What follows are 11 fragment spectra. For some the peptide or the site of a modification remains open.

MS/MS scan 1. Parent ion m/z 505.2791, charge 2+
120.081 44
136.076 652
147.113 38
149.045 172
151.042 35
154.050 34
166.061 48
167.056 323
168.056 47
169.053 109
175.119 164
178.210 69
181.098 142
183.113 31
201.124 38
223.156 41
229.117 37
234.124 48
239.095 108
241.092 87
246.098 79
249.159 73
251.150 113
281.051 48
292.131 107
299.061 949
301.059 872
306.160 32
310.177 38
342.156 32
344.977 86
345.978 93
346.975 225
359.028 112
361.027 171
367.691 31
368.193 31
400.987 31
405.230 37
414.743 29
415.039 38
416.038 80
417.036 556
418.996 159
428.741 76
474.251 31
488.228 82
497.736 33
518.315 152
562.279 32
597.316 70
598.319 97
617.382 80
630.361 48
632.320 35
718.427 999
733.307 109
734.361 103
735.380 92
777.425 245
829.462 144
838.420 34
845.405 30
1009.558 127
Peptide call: YQTVLVMR, 0.95
Protein: Transmembrane and ubiquitin-like domain-containing protein 1 (LOC113505786, A0A7E5WVT7) | Protein positions: 38-45 | Neutral mass: 1008.544 Da | Stretches of unproven order: Y1-Q2
Assigned peaks: y6 718.427 | imm Y 136.076 | y1 175.119 | y4 518.315 | y7-NH3 829.462 | parent 1009.558 | y4-NH3(2+) 251.150 | b2 292.131 | y5 617.382 | y3 405.230 | y2 306.160 | y7-H2O(2+) 414.743

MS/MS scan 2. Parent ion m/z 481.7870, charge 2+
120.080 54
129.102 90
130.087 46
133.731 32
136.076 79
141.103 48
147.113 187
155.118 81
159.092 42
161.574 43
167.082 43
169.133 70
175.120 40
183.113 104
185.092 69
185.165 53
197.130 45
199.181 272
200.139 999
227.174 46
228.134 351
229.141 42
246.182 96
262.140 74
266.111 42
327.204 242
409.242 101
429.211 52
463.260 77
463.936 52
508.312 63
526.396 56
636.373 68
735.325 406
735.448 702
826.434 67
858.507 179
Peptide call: NIVQVYVK, 0.95
Neutral mass: 961.559 Da | Stretches of unproven order: N1-I2
Assigned peaks: a2 200.139 | y6 735.448 | b2 228.134 | b3 327.204 | y1 147.113 | y3 409.242 | y2 246.182 | y1-H2O 129.102 | imm Y 136.076 | y5 636.373 | y4 508.312 | y1-NH3 130.087

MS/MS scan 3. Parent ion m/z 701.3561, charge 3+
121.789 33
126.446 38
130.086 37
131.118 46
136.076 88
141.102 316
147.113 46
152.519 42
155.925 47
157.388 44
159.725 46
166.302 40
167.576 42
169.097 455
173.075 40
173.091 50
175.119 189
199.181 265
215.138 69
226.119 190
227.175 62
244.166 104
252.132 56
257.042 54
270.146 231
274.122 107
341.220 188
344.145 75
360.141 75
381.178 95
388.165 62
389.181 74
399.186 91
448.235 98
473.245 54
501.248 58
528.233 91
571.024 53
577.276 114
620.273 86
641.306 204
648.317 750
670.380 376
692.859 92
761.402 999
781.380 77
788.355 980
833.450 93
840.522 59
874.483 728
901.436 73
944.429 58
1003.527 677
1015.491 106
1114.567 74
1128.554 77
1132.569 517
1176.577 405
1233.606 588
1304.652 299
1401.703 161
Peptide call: unknown
Neutral mass: 2101.046 Da

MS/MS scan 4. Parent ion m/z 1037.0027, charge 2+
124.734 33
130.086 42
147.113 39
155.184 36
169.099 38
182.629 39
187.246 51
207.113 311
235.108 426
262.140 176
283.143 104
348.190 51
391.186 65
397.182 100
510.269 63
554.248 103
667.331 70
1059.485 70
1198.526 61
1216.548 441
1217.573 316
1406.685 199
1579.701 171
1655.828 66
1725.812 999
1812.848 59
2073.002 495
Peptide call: none found
Neutral mass: 2071.991 Da

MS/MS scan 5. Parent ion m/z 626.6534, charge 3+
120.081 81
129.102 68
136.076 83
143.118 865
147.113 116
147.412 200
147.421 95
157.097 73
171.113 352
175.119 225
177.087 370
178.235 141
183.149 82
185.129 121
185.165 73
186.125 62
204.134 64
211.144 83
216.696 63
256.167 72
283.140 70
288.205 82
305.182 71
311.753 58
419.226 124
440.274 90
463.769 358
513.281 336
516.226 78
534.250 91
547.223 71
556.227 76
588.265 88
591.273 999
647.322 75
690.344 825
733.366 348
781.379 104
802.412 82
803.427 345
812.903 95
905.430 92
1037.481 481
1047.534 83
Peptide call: unidentified
Neutral mass: 1876.938 Da

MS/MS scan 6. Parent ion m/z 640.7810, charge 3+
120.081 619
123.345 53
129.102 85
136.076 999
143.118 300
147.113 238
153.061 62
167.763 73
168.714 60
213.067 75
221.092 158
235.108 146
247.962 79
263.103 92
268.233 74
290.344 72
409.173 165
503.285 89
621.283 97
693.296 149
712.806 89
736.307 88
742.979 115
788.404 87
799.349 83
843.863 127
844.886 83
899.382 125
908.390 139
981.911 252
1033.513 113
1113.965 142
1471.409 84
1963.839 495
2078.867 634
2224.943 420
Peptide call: unidentified
Neutral mass: 1919.321 Da

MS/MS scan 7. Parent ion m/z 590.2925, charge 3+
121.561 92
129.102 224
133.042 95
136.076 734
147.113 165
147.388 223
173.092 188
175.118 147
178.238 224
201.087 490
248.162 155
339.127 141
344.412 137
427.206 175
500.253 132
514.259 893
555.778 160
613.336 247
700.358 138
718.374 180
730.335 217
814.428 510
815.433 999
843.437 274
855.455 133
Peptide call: no peptide assigned
Neutral mass: 1767.856 Da

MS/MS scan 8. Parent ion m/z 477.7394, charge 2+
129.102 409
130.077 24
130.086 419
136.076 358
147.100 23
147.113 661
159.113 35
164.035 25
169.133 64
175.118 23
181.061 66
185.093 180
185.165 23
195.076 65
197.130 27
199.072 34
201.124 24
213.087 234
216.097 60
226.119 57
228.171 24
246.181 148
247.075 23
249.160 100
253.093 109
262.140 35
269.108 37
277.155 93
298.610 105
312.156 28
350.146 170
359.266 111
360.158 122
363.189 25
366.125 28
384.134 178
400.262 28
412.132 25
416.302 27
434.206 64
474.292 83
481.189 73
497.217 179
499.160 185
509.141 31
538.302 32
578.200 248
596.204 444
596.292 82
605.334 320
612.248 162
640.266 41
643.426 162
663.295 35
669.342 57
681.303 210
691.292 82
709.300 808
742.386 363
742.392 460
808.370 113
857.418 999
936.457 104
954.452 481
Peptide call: unidentified
Neutral mass: 953.464 Da

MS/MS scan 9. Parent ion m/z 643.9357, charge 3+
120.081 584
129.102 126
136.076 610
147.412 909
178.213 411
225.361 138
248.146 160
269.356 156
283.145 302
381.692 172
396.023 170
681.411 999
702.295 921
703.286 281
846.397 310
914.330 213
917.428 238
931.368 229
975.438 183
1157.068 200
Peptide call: not identified
Neutral mass: 1928.785 Da

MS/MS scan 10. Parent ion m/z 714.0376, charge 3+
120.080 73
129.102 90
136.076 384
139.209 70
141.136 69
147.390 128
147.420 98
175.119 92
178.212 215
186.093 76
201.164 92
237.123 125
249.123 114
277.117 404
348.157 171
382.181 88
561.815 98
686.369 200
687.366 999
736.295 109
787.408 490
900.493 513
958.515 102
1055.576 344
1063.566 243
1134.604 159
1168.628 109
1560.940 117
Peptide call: unassigned
Neutral mass: 2139.091 Da

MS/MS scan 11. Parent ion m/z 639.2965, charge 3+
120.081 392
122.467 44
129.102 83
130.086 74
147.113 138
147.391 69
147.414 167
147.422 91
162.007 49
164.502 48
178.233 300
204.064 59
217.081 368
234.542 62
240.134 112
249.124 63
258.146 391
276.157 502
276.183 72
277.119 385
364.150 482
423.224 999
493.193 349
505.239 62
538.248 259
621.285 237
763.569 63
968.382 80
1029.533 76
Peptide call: unassigned
Neutral mass: 1914.868 Da

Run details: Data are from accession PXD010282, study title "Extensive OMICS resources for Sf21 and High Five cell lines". Species listed for the study: Spodoptera frugiperda and Trichoplusia ni. Peptides were produced with trypsin as the protease. Note that fragments of known charge are reported as if singly charged.